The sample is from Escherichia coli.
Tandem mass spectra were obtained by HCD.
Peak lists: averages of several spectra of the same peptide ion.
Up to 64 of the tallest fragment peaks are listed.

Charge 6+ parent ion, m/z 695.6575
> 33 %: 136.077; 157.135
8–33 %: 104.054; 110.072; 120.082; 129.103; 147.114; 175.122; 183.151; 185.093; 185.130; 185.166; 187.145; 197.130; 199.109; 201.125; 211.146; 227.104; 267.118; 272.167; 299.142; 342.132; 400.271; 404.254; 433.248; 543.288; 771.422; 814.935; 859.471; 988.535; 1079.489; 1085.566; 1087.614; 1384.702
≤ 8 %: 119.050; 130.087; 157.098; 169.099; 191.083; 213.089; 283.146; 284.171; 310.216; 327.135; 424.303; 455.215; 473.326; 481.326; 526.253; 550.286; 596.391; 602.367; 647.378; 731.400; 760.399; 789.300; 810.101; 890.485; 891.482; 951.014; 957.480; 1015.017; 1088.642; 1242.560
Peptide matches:
1. MYGEKQENVYYYITTLNENYHMPAMPEGAEEGIRK	0.90
Modified residues: none
Molecular formula: C184H274N46O59S3
Intensity explained: 37%
Labelled peaks:
104.05  immonium M
110.07  immonium H
129.10  y1-H2O
130.09  y1-NH3
136.08  immonium Y
147.11  y1
267.12  a2
473.33  y4
543.29  y10^2
602.37  y5
859.47  y8
1079.49  b9
1085.57  y10
1242.56  b10
1384.70  y13